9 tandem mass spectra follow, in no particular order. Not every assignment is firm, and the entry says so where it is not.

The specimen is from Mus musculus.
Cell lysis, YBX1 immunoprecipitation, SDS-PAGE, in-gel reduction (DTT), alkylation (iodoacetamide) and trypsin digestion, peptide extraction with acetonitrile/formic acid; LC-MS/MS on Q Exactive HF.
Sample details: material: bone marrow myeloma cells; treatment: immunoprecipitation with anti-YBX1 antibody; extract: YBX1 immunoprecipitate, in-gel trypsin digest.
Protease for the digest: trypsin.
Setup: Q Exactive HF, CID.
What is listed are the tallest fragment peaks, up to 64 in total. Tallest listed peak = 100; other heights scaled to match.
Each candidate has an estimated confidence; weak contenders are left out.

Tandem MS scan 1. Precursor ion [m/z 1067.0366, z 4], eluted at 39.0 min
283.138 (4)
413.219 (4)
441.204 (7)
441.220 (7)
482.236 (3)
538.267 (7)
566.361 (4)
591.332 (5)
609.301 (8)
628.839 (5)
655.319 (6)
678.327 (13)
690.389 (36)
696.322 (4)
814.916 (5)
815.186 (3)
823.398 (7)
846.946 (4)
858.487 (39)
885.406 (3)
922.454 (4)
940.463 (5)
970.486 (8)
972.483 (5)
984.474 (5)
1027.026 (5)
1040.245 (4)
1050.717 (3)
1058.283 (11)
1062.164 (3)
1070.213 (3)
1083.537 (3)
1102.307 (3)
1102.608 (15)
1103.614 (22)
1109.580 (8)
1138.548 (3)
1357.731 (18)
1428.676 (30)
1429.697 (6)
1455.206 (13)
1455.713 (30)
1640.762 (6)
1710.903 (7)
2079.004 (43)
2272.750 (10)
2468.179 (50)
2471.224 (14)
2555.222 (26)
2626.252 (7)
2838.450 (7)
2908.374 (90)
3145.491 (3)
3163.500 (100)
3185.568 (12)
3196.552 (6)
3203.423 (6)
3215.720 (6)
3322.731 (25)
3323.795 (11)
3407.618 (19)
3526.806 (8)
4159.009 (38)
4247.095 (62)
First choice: [Acetyl]-AQVLHVPAPFPGTPGQASPAAFPSKEPDPPYSVETPYGYR
Posterior probability: 90%
Mass error: +6.3 ppm
Matched intensity: 53%
Measured neutral mass: 4264.117 Da
Ions assigned: {"655.32": "y5", "885.41": "y7 +ET", "984.47": "y8 +V", "1428.68": "y12", "1640.76": "y14 +PD", "2468.18": "y22", "823.40": "y22^3", "2555.22": "y23 +S", "2626.25": "y24 +A", "2908.37": "y27 +PGQ", "3163.50": "y30 +PGT", "3407.62": "y32 +PF", "591.33": "b5", "690.39": "b6 +V", "858.49": "b8 +PA", "1102.61": "b10 +PF", "628.84": "b12^2 +PG", "1357.73": "b13 +T", "1710.90": "b17", "940.46": "y16-H2O^2", "3145.49": "y30-H2O", "846.95": "b17-H2O^2", "283.14": "internal-PGQ", "413.22": "internal-PAPF"}

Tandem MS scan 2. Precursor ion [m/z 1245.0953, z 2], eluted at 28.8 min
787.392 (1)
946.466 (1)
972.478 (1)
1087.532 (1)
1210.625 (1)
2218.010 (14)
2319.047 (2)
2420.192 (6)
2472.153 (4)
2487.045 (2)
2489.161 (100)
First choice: GLTPPASYNADGEQAAWENELQK
Posterior probability: 60%
Could also be: none of these [40%]
Measured neutral mass: 2488.176 Da
Ions assigned: {"946.47": "y7", "2218.01": "y20", "2319.05": "y21 +T", "787.39": "b8", "972.48": "b10 +NA", "2489.16": "precursor"}

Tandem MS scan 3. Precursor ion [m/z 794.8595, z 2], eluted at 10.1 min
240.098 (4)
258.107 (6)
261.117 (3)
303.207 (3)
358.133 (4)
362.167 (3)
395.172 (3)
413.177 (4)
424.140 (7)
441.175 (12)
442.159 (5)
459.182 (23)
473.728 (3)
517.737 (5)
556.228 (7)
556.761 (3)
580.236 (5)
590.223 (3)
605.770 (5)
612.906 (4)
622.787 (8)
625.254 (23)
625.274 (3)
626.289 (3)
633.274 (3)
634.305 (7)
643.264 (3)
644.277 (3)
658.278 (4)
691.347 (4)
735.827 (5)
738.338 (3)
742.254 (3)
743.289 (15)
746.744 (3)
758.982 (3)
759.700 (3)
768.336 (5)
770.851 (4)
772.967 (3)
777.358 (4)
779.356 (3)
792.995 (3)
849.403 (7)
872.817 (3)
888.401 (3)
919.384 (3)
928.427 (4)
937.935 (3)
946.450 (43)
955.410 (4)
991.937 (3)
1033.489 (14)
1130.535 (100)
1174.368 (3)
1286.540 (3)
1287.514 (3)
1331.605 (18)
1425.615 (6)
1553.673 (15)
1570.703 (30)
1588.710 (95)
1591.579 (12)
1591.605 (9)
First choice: EQSNPSPSQDTDGVK
Posterior probability: 99%
Mass error: +2.0 ppm
Matched intensity: 64%
Measured neutral mass: 1587.704 Da
Ions assigned: {"303.21": "y3 +GVK", "634.31": "y6 +DTD", "849.40": "y8 +SQ", "946.45": "y9 +P", "473.73": "y9^2", "1033.49": "y10 +S", "1130.54": "y11 +P", "622.79": "y12^2 +N", "1331.61": "y13 +S", "258.11": "b2 +EQ", "459.18": "b4 +SN", "556.23": "b5 +P", "643.26": "b6 +S", "955.41": "b9 +PSQ", "928.43": "y9-H2O", "556.76": "y11-H2O^2", "240.10": "b2-H2O", "441.18": "b4-H2O", "442.16": "b4-NH3", "625.25": "b6-H2O", "1588.71": "precursor"}

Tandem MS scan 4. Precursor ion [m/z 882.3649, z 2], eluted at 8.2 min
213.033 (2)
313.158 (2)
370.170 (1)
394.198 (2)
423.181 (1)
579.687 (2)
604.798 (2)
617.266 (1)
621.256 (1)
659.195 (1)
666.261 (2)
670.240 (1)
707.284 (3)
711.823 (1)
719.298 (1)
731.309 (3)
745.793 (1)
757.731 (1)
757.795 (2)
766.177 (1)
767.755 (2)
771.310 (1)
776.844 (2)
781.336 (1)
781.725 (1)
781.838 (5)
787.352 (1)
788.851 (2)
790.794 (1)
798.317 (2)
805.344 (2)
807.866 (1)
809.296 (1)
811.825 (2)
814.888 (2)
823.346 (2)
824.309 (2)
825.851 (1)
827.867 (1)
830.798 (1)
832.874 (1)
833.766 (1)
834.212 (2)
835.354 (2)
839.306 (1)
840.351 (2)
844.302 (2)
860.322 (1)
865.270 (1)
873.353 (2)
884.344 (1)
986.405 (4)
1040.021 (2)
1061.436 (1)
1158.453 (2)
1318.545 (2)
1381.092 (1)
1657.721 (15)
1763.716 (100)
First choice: SDKDSSSAYNTGESC[Carbamidomethyl]R
Posterior probability: 90%
Mass error: +5.0 ppm
Matched intensity: 57%
Measured neutral mass: 1762.715 Da
Ions assigned: {"823.35": "y7", "986.41": "y8 +Y", "1318.55": "y12", "781.34": "y14^2 +KD", "707.28": "b7", "805.34": "y7-H2O", "313.16": "b3-H2O", "873.35": "precursor-H2O^2", "1763.72": "precursor"}

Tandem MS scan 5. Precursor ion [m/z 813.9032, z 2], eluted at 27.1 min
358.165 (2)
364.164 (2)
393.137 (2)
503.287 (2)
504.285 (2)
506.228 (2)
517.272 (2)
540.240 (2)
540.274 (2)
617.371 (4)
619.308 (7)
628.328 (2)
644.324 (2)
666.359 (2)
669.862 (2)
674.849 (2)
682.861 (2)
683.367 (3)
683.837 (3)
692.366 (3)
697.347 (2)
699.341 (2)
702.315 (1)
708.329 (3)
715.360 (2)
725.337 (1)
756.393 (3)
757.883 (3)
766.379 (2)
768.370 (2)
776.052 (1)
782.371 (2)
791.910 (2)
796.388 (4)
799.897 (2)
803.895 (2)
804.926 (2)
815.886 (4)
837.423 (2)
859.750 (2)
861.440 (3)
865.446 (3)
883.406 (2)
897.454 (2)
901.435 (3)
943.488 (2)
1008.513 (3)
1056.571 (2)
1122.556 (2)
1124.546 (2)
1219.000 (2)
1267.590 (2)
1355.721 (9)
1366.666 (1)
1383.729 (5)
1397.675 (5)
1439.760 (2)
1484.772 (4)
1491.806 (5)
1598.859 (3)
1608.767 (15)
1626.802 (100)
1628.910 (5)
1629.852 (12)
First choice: KVEFLEDFGSDVNK
Posterior probability: 90%
Mass error: -1.1 ppm
Matched intensity: 10%
Measured neutral mass: 1625.792 Da
Ions assigned: {"619.31": "y6", "766.38": "y7 +F", "504.29": "b4", "617.37": "b5 +L", "861.44": "b7 +ED", "1008.51": "b8 +F", "1267.59": "b11 +GSD", "1366.67": "b12 +V", "683.84": "b12^2"}

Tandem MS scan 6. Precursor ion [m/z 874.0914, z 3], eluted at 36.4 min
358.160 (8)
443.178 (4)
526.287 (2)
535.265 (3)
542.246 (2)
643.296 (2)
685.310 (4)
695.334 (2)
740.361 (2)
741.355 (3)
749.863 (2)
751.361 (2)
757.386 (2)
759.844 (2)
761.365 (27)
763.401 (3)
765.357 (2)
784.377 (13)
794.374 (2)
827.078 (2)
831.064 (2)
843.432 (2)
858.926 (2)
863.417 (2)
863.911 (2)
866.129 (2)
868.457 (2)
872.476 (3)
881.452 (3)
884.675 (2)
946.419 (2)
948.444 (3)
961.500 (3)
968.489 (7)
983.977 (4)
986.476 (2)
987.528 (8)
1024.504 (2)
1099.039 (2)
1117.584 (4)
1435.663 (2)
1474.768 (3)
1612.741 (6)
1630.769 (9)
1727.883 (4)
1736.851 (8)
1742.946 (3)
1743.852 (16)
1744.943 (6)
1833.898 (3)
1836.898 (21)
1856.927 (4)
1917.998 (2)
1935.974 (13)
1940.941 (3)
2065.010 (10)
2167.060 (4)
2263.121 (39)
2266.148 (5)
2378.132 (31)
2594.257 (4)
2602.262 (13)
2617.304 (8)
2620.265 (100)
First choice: LEDPTEVTSGLSFFHPIC[Carbamidomethyl]ATPSSK
Posterior probability: 90%
Mass error: -0.1 ppm
Matched intensity: 54%
Measured neutral mass: 2619.252 Da
Ions assigned: {"863.42": "y8", "1836.90": "y17", "1935.97": "y18 +V", "968.49": "y18^2", "2065.01": "y19 +E", "2263.12": "y21 +PT", "2378.13": "y22 +D", "358.16": "b3 +LED", "685.31": "b6 +PTE", "784.38": "b7 +V", "1024.50": "y19-NH3^2", "2620.27": "precursor", "443.18": "internal-EDPT"}

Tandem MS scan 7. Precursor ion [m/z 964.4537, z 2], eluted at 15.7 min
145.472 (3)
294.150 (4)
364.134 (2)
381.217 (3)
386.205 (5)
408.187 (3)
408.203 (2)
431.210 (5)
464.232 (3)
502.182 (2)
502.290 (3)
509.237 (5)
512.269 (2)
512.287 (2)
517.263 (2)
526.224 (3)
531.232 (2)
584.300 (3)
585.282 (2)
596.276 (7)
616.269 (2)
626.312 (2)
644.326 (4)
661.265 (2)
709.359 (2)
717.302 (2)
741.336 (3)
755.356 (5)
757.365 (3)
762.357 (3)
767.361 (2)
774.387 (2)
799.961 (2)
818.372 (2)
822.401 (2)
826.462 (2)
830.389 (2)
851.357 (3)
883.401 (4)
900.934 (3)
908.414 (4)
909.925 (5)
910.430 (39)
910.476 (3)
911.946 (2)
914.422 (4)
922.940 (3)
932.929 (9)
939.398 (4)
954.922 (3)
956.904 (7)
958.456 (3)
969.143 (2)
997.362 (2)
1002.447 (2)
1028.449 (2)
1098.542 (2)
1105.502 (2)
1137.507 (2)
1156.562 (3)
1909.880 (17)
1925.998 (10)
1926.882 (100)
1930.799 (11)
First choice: LSETVNEGTSNSLSTC[Carbamidomethyl]TK
Posterior probability: 90%
Mass error: +4.6 ppm
Matched intensity: 23%
Measured neutral mass: 1926.893 Da
Ions assigned: {"408.19": "y3 +C[Carbamidomethyl]TK", "509.24": "y4 +T", "596.28": "y5 +S", "709.36": "y6 +L", "910.43": "y8 +NS", "431.21": "b4", "644.33": "b6 +VN", "830.39": "b8 +EG", "1137.51": "y11-H2O", "512.27": "b5-H2O", "626.31": "b6-H2O", "755.36": "b7-H2O", "914.42": "b9-NH3"}

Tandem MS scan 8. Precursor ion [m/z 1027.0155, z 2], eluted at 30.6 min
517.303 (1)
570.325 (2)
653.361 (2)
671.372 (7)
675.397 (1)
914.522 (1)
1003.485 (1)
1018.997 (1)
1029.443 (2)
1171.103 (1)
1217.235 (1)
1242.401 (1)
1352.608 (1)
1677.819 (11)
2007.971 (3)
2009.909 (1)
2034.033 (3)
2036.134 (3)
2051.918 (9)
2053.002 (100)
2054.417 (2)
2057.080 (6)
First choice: DFLPEGEDVHHFLLEQK
Posterior probability: 60%
Could also be: none of these [40%]
Measured neutral mass: 2052.016 Da
Ions assigned: {"517.30": "y4", "914.52": "y7 +HFL", "1677.82": "y14", "2053.00": "precursor"}

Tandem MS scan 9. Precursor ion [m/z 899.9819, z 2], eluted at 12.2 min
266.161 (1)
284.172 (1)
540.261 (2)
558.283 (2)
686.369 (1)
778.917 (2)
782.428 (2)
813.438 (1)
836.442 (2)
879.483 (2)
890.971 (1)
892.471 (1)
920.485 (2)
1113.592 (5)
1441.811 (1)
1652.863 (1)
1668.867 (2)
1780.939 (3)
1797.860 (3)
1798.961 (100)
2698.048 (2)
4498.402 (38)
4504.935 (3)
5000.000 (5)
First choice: LEDTVKPHPHFLTHK
Posterior probability: 90%
Mass error: -1.9 ppm
Matched intensity: 68%
Measured neutral mass: 1797.949 Da
Ions assigned: {"284.17": "y2 +HK", "782.43": "y6", "879.48": "y7 +P", "1113.59": "y9 +PH", "1441.81": "y12 +TVK", "778.92": "y13^2 +D", "558.28": "b5", "686.37": "b6 +K", "920.49": "b8 +PH", "1652.86": "b14", "266.16": "y2-H2O", "1668.87": "y14-NH3", "540.26": "b5-H2O", "890.97": "precursor-H2O^2", "1798.96": "precursor"}